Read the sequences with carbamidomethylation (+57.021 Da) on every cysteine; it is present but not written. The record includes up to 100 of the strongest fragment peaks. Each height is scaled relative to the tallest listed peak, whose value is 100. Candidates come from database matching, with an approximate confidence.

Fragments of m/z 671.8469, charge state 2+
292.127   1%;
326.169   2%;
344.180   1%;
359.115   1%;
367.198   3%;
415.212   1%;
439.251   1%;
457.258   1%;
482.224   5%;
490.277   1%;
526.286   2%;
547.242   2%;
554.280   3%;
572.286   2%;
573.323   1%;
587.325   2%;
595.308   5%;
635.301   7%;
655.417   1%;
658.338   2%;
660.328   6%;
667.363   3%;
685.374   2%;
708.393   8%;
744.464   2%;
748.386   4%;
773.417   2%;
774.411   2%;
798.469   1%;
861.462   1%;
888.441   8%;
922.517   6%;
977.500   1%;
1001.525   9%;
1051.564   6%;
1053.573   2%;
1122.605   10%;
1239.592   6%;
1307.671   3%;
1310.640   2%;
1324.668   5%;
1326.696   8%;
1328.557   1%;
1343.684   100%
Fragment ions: y3 = 367.198 | y4 = 482.224 | y5 = 595.308 | y6 = 708.393 | y7 = 922.517 | y8 = 1051.564 | y8(2+) = 526.286 | y9 = 1122.605 | b3 = 292.127 | b5 = 635.301 | b6 = 748.386 | b7 = 861.462
Peptide candidates:
1) GYAEK[hydroxyisobutyryl]LIDYGK [good, 90%]
Modified residues: hydroxyisobutyrylation on K5
Elemental formula: C62H95N13O20
Monoisotopic mass: 1341.6816 Da
Mass error: -1.8 ppm
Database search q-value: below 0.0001
Protein match: Large ribosomal subunit protein bL17m (Mrpl17, Q9D8P4)
Organism: Mus musculus
Precursor neutral mass: 1341.679 Da
Residues the ladder does not order: G1-Y2, Y9-K11

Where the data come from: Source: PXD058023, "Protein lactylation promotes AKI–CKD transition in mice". Origin (species): Mus musculus. Kidney tissue ground in liquid nitrogen and lysed in 8 M urea with deacetylase inhibitors (NAM, TSA). Proteins reduced with DTT, alkylated with iodoacetamide and digested with trypsin. Lactyl-lysine peptides enriched, analysed by LC-MS/MS on a timsTOF Pro. Sample conditions: material: kidney. Proteolysis: trypsin. The experiment used timsTOF Pro as its mass spectrometer. These are deconvoluted peaks, so an ion of higher charge, the precursor included, can appear at its 1+ m/z.